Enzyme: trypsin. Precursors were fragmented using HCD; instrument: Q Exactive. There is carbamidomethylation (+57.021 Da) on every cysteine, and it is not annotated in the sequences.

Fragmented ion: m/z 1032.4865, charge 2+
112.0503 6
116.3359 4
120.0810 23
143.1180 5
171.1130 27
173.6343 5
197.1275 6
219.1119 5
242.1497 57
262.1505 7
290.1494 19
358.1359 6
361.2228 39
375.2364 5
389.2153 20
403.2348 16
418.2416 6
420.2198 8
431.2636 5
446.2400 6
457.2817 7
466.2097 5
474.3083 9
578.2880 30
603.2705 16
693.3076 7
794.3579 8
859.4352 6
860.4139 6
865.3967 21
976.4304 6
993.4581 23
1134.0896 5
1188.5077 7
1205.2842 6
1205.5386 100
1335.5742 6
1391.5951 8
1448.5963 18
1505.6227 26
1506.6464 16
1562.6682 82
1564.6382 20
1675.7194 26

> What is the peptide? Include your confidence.
  VAAFIGGGGEPDQATDSASASR (confident)

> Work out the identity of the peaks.
120.0810 -> imm F, 143.1180 -> a2, 171.1130 -> b2, 219.1119 -> internal AF, 242.1497 -> b3, 262.1505 -> y2, 290.1494 -> internal AAF, 361.2228 -> a4, 389.2153 -> b4, 403.2348 -> internal AAFI, 420.2198 -> y4, 578.2880 -> y6, 603.2705 -> y12++, 693.3076 -> y7, 794.3579 -> y8, 859.4352 -> b10, 865.3967 -> y9, 976.4304 -> y10-NH3, 993.4581 -> y10, 1188.5077 -> y12-NH3, 1205.5386 -> y12, 1391.5951 -> y14, 1448.5963 -> y15, 1505.6227 -> y16, 1562.6682 -> y17, 1675.7194 -> y18